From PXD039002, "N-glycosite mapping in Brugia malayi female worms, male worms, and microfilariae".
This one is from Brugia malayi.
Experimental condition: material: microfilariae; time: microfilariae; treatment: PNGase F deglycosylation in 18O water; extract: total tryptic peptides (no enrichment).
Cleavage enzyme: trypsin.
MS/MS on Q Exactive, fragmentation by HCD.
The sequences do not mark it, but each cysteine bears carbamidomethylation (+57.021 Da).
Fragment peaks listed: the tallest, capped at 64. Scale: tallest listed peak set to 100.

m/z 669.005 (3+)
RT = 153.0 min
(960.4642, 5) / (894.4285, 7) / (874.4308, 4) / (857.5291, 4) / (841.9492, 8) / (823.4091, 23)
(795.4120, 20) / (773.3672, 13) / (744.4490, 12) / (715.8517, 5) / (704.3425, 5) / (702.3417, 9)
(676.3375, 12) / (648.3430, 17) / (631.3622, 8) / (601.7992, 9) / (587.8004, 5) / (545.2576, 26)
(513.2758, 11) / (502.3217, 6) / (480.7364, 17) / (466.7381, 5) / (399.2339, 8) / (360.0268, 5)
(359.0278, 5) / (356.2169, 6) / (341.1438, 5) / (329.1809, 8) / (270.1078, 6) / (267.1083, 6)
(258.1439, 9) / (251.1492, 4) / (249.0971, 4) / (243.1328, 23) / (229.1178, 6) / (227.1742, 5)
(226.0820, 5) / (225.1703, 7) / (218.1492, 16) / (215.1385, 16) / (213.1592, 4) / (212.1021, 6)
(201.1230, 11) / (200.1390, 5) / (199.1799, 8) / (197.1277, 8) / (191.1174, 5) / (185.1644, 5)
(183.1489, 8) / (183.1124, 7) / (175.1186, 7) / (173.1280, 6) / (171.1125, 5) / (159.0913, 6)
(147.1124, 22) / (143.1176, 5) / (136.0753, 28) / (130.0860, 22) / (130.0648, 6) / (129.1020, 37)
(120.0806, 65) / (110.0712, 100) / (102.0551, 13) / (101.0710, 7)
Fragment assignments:
110.0712 imm(H)
120.0806 imm(F)
129.1020 y_1-H2O
136.0753 imm(Y)
545.2576 b_8++
823.4091 b_6
243.1328 IE internal
130.0860 y_1-NH3
147.1124 y_1
795.4120 a_6
480.7364 b_7++
648.3430 a_5
218.1492 y_2
215.1385 IE-CO internal
773.3672 b_12++
102.0551 imm(E)
676.3375 b_5
513.2758 b_4
201.1230 y_2-NH3
601.7992 b_9++
399.2339 b_3
329.1809 y_3-H2O
894.4285 b_14++
267.1083 HE internal
229.1178 VE internal
185.1644 LV-CO internal
191.1174 b_3-H2O++
704.3425 y_6
715.8517 b_11++
200.1390 y_2-H2O
960.4642 b_7
249.0971 HE-H2O internal
213.1592 LV internal
Shortlist:
- RIENYFHELVEDIEAK [secure]
PTMs: none; Formula: C90H137N23O29; Calculated monoisotopic mass: 2003.9953 Da; Explained intensity: 74%; Bonds covered: 12 of 15; Observed mass: 2003.993 Da